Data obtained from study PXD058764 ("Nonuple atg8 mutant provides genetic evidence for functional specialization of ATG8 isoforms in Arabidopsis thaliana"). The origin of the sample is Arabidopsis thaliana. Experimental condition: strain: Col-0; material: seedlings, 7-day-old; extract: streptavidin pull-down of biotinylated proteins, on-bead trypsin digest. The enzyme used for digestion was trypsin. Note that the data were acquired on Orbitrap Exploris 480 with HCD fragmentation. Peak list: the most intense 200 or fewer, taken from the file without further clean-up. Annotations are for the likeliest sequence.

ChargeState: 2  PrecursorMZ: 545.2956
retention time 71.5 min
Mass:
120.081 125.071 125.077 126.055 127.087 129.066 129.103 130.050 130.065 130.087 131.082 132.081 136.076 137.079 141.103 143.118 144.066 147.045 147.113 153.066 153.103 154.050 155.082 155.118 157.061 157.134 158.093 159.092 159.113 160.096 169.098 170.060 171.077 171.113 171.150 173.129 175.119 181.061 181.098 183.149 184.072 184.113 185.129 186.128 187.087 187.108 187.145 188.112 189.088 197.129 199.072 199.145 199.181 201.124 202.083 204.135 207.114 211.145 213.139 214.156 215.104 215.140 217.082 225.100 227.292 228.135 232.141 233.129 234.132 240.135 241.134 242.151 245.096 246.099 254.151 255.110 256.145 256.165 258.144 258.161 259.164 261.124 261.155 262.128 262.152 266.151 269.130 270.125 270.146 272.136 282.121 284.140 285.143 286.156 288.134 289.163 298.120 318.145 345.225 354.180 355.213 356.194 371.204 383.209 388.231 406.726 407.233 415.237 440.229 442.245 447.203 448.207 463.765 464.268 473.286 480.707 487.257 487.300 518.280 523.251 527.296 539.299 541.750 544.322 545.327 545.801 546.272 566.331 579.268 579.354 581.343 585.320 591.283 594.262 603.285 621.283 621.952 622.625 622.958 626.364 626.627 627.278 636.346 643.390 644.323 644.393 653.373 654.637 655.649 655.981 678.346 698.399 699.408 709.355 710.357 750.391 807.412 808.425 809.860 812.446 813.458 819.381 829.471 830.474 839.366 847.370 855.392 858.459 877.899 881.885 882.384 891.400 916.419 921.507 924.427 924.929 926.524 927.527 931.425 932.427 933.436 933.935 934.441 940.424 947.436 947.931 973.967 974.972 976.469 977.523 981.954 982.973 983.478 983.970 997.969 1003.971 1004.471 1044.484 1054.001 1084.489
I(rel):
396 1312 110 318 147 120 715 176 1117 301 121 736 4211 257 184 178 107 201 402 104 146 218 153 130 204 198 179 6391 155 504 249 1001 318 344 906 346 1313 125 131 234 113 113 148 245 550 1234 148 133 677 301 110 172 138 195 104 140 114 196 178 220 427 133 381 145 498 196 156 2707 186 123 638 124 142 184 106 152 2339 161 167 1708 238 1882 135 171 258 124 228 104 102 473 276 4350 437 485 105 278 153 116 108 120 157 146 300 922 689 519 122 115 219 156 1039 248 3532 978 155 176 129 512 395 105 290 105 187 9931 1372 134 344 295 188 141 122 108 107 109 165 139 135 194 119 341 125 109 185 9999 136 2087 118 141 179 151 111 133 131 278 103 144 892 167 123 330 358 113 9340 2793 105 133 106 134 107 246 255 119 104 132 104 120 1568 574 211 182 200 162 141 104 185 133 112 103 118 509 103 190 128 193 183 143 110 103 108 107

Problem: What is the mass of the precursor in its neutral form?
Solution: The expression (m/z − 1.00728) × 2 evaluates to 1088.577 Da.

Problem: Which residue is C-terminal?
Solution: Arginine, i.e. R.

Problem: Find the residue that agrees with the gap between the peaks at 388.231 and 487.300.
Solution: The match is valine (V): gap 99.069, residue mass 99.068.

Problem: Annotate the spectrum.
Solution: Y immonium at 136.076, Y immonium 13C at 137.079, y1-17 at 158.093, W immonium at 159.092, W immonium 13C at 160.096, int VV-28 at 171.150, y1 at 175.119, int VV at 199.145, a2 at 233.129, a2 13C at 234.132, int PW-28 at 256.145, int VGV at 256.165, int WV-28 at 258.161, int WV-28 13C at 259.164, b2 at 261.124, b2 13C at 262.128, y2-17 at 272.136, int PW at 284.140, int PW 13C at 285.143, int WV at 286.156, y2 at 289.163, y3-17 at 371.204, int PWV at 383.209, y3 at 388.231, y7-17^2+ at 406.726, y7^2+ at 415.237, int PWVG at 440.229, int WVGV at 442.245, b3 at 447.203, b3 13C at 448.207, y8^2+ at 463.765, y8^2+ 13C at 464.268, y4 at 487.300, y5-17 at 527.296, int PWVGV at 539.299, y6-17 at 626.364, y6 at 643.390, y6 13C at 644.393, y7-17 at 812.446, y7 at 829.471, y7 13C at 830.474, y8 at 926.524, y8 13C at 927.527

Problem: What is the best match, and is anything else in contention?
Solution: YPWVGVVNR (0.99)

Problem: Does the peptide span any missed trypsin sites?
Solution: It has none.

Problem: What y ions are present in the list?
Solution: y1, y2, y3, y4, y6, y7 and y8.

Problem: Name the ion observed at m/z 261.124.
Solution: Identity of m/z 261.124: b2 - the first 2 residues (YP), charge 1+.